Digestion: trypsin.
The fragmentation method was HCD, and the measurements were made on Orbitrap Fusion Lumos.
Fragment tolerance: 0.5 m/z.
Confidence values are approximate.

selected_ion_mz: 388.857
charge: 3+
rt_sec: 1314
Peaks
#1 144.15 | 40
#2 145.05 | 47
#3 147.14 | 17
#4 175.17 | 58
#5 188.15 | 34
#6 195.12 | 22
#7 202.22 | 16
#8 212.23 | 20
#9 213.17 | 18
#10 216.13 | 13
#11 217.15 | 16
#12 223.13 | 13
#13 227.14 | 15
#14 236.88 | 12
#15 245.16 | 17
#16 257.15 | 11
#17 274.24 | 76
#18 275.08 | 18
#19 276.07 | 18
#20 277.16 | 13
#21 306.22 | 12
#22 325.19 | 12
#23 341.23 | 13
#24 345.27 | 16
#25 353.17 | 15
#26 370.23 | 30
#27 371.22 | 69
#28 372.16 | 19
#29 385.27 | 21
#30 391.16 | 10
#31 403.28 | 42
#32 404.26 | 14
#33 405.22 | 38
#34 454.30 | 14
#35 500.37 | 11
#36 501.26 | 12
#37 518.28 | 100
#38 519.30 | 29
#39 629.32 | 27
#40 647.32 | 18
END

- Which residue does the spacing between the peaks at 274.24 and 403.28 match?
  Gap: 129.04 | Match: glutamate (E) | Residue mass: 129.04

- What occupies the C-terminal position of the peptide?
  Residue: arginine (R).

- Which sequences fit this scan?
  KM(ox)ELEDEVR
Probability: 0.99
Next best: nothing close

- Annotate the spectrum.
  175.17 y1 | 274.24 y2 | 403.28 y3 | 202.22 y3²⁺ | 276.07 b2 | 405.22 b3 | 257.15 y2-NH3 | 385.27 y3-H2O | 501.26 y4-NH3 or b4-NH3 | 518.28 y4 or b4 | 629.32 b5-H2O or y5-H2O | 647.32 y5 or b5 | 404.26 y3 M+1

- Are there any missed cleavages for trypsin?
  Missed cleavage count: 1; located after K1.

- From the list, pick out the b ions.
  b2 and b3.

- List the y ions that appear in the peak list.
  y1, y2 and y3.